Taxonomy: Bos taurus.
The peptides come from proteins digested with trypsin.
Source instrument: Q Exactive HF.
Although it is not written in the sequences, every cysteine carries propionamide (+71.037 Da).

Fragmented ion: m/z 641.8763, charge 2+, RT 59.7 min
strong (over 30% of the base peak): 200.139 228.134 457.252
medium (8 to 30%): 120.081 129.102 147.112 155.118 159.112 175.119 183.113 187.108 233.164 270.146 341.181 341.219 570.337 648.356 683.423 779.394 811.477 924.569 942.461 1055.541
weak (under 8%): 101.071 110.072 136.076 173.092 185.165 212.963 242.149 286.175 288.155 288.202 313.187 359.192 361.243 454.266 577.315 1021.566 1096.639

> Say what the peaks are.
101.071 = imm(Q); 159.112 = a2; 175.119 = y1; 187.108 = b2; 270.146 = b3-H2O; 286.175 = internal TAL; 288.155 = b3; 313.187 = internal ALQ; 341.181 = b4-H2O; 359.192 = b4; 454.266 = b5-H2O; 457.252 = y4; 570.337 = y5; 683.423 = y6; 811.477 = y7; 924.569 = y8; 1096.639 = y10

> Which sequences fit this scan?
#1 SVTALQLLPANR (99%)

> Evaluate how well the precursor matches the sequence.
Computed m/z 641.8775, giving -1.9 ppm error.

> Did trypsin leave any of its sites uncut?
There are none.

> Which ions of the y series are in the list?
y1, y4, y5, y6, y7, y8 and y10.

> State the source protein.
Synaptic vesicle membrane protein VAT-1 homolog (VAT1, F1MUP9), residues 319 to 330.